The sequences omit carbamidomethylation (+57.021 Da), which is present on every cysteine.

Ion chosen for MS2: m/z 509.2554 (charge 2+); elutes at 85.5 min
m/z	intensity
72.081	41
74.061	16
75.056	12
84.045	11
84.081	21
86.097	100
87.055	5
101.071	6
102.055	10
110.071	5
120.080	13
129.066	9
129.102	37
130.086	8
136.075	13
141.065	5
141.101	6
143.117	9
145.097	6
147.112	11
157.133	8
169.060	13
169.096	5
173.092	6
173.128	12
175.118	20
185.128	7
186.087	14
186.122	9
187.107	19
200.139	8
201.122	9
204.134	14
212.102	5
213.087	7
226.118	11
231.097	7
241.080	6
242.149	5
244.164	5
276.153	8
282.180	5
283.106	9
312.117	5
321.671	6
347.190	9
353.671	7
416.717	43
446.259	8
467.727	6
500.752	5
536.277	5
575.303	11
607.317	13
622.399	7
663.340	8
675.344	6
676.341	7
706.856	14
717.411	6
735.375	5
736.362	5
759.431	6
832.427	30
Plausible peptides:
1. GQPQAFVDR, probability 80%
Measured neutral mass: 1016.496 Da
Annotation:
72.081	41	imm(V)
74.061	16	unassigned
75.056	12	unassigned
84.045	11	imm(Q-NH3)
84.081	21	unassigned
86.097	100	unassigned
87.055	5	unassigned
101.071	6	imm(Q)
102.055	10	unassigned
110.071	5	unassigned
120.080	13	imm(F)
129.066	9	unassigned
129.102	37	unassigned
130.086	8	unassigned
136.075	13	unassigned
141.065	5	unassigned
141.101	6	unassigned
143.117	9	unassigned
145.097	6	unassigned
147.112	11	unassigned
157.133	8	unassigned
169.060	13	b2-NH3
169.096	5	unassigned
173.092	6	unassigned
173.128	12	unassigned
175.118	20	y1
185.128	7	unassigned
186.087	14	b2
186.122	9	unassigned
187.107	19	unassigned
200.139	8	unassigned
201.122	9	unassigned
204.134	14	unassigned
212.102	5	unassigned
213.087	7	unassigned
226.118	11	unassigned
231.097	7	unassigned
241.080	6	unassigned
242.149	5	unassigned
244.164	5	unassigned
276.153	8	unassigned
282.180	5	unassigned
283.106	9	unassigned
312.117	5	unassigned
321.671	6	unassigned
347.190	9	unassigned
353.671	7	unassigned
416.717	43	y7^2+
446.259	8	unassigned
467.727	6	unassigned
500.752	5	unassigned
536.277	5	y4
575.303	11	unassigned
607.317	13	y5
622.399	7	unassigned
663.340	8	unassigned
675.344	6	unassigned
676.341	7	unassigned
706.856	14	unassigned
717.411	6	unassigned
735.375	5	y6
736.362	5	unassigned
759.431	6	unassigned
832.427	30	y7

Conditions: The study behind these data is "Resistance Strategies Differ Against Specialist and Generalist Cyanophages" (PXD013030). Recorded for this sample: organism: Synechococcus; treatment: cyanophage infection. Digestion was done with trypsin. Spectra were recorded on Q Exactive using HCD fragmentation.